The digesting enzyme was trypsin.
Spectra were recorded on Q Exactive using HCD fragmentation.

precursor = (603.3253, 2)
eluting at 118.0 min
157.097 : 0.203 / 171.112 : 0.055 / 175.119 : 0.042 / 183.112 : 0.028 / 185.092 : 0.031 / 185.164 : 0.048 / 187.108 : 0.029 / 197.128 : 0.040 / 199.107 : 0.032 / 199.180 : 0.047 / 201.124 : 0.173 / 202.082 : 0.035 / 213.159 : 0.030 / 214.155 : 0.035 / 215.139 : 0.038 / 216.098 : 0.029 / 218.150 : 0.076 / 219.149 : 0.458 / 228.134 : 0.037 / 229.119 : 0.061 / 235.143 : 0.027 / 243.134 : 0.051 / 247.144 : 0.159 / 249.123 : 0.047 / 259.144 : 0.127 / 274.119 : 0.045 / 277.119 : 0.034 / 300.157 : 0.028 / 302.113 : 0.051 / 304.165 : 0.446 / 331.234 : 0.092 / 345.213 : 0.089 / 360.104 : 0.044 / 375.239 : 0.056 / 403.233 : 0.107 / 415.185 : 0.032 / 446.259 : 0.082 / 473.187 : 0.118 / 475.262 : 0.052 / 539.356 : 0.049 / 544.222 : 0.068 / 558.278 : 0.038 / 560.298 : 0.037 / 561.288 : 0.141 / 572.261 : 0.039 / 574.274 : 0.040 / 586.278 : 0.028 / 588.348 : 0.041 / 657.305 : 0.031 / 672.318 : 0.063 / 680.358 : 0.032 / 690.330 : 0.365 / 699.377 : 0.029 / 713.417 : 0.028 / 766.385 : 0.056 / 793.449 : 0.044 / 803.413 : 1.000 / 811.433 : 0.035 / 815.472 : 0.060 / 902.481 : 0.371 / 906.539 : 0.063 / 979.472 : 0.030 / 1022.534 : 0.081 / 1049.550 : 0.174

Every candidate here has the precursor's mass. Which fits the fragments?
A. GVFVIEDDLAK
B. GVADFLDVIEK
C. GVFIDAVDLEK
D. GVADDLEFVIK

(A)

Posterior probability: 0.99
Annotation: 218.150 is y2, 331.234 is y3, 446.259 is y4, 561.288 is y5, 690.330 is y6, 803.413 is y7, 902.481 is y8, 1049.550 is y9, 157.097 is b2, 304.165 is b3, 403.233 is b4, 201.124 is y2-NH3, 672.318 is y6-H2O, 375.239 is a4, 185.164 is internal-VI-CO, 213.159 is internal-VI, 215.139 is internal-IE-CO, 219.149 is internal-VF-CO, 229.119 is internal-DL, 243.134 is internal-IE, 247.144 is internal-VF, 300.157 is internal-DLA, 360.104 is internal-EDD, 415.185 is internal-DDLA, 473.187 is internal-IEDD